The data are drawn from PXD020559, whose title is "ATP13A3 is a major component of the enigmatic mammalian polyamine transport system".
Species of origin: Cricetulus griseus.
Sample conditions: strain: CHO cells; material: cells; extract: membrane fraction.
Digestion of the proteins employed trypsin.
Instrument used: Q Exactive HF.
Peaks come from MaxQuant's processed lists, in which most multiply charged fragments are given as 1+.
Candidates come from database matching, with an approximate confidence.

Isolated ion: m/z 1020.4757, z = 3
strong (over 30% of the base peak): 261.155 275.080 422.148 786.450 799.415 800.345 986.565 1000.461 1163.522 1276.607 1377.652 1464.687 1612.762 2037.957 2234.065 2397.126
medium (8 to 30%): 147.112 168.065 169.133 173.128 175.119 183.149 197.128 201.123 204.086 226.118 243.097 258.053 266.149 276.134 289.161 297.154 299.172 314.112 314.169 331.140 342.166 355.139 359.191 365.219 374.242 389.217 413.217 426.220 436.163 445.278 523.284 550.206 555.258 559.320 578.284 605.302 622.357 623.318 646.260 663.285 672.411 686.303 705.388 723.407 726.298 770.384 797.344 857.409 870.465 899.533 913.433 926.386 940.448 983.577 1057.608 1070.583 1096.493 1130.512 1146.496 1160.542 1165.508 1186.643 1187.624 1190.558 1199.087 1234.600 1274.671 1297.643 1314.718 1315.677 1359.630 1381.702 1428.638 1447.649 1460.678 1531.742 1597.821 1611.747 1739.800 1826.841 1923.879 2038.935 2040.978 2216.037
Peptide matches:
- NC[Carbamidomethyl]FQLYPVGGPSQFSTIYSLNMEHNR | near certain
Mods: carbamidomethylation on C2
Monoisotopic mass: 3058.4066 Da
Precursor mass error: -0.4 ppm
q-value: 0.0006
Measured neutral mass: 3058.405 Da
Order not fixed by the main ion series: N1-C2, P7-V8, G9-P11
Ion assignments: {"PV-CO internal": 169.133, "SL-CO internal": 173.128, "y1": 175.119, "PV internal": 197.128, "SL internal": 201.123, "b2-NH3": 258.053, "b2": 275.080, "FQ internal": 276.134, "y2": 289.161, "FQL internal": 389.217, "b3": 422.148, "y3": 426.220, "C[Carbamidomethyl]FQ internal": 436.163, "b4": 550.206, "y4": 555.258, "b5-NH3": 646.260, "b5": 663.285, "y5": 686.303, "y6": 800.345, "y7": 913.433, "y8": 1000.461, "y9-NH3": 1146.496, "y9": 1163.522, "y21-NH3^2+": 1190.558, "y10": 1276.607, "y11": 1377.652, "y12-NH3": 1447.649, "y12": 1464.687, "y13": 1611.747, "y13 13C": 1612.762, "y14": 1739.800, "y15": 1826.841, "y18": 2037.957, "y20-H2O": 2216.037, "y20": 2234.065, "y21": 2397.126}